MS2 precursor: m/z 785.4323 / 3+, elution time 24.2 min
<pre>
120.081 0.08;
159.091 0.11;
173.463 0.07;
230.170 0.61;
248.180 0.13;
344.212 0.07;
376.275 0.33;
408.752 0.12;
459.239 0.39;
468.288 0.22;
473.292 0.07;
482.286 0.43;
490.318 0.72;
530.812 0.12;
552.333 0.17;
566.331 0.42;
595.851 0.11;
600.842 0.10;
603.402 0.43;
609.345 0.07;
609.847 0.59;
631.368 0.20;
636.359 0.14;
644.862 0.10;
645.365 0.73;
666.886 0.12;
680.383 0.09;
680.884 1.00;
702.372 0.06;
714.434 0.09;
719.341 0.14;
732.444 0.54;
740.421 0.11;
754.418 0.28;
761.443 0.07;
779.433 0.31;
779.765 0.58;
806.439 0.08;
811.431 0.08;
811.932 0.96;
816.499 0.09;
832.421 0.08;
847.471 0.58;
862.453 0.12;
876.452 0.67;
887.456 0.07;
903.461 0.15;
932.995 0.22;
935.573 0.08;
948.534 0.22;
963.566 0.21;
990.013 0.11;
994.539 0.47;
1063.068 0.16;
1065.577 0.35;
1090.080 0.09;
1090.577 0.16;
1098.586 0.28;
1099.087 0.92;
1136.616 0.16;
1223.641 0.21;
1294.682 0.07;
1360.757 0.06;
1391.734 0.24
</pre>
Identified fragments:
y1+ 376.275
y2+ 490.318
y3+ 603.402
y4+ 732.444
y5+ 847.471
y6+ 994.539
y7+ 1065.577
y8+ 1136.616
y9+ 1223.641
y10+ 1294.682
y11+ 1391.734
y13++ 948.534
b1+ 344.212
b2+ 459.239
b3+ 816.499
b3++ 408.752
b4+ 963.566
b4++ 482.286
b5++ 530.812
b6++ 566.331
b7++ 609.847
b8++ 645.365
b9+ 1360.757
b9++ 680.884
b10++ 754.418
b11++ 811.932
b12++ 876.452
b13++ 932.995
b14++ 990.013
y2-NH3+ 473.292
y4-H2O+ 714.434
b7-H2O++ 600.842
b8-H2O++ 636.359
a4+ 935.573
precursor-H2O+++ 779.433
precursor-NH3+++ 779.765
Imm-F 120.081
intact tag 230.170
Potential peptides:
1) [+229.1629]-NDK[+229.1629]FPASAAFDEINK[+229.1629], 0.99
Modifications: a TMT 6/10/11-plex tag on the N-terminus, a TMT 6/10/11-plex tag on K3 and a TMT 6/10/11-plex tag on K15; Matched intensity: 77%; Protein match: Putative lipid transfer protein (CTHT_0052550, G0SDP8); Position in protein: 5-19; Observed mass: 2353.275 Da

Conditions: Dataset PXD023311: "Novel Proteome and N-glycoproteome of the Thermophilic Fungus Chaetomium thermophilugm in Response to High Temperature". Sample organism: Thermochaetoides thermophila. Sample conditions: strain: CGMCC 3.17990; material: mycelium; medium: CCM medium; time: 3 days growth; temperature: 30, 50 and 55 °C mixed in one TMT set; fraction: 3. The peptides result from digestion with trypsin. Mass spectrometer: Q Exactive Plus. Fragmentation method: HCD.